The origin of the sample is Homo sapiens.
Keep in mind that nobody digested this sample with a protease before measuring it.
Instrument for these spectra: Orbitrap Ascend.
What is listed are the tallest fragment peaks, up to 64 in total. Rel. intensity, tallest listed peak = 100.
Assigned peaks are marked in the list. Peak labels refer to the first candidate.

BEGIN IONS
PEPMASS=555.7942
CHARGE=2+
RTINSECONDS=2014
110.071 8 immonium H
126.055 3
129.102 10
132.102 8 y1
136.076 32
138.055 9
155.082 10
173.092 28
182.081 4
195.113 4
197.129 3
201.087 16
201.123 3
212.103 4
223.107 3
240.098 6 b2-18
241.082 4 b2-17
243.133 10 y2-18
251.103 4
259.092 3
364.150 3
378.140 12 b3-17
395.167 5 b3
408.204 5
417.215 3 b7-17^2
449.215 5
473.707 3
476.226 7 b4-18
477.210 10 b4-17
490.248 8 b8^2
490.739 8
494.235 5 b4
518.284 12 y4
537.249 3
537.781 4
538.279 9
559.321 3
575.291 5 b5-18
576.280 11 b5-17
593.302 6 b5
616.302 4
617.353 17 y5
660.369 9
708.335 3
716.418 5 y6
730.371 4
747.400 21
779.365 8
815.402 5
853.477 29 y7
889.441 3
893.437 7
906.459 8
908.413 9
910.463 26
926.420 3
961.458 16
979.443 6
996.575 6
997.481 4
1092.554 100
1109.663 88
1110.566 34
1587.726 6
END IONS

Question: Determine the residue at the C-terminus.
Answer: That is leucine or isoleucine (L/I).

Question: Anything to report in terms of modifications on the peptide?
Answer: No.

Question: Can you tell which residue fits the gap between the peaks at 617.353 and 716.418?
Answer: Between the peaks lies a gap of 99.065, matching valine (V), for which the residue mass is 99.068.

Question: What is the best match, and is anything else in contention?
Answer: QEHVVKEEL
Certainty: high, 99%
Probably co-isolated: AEYSTKNNAL, charge 2, m/z 555.78; its peaks: b2 201.087, b3 364.150, y5 559.321, y6 660.369, y7 747.400, b8 908.413, y8 910.463, b9 979.443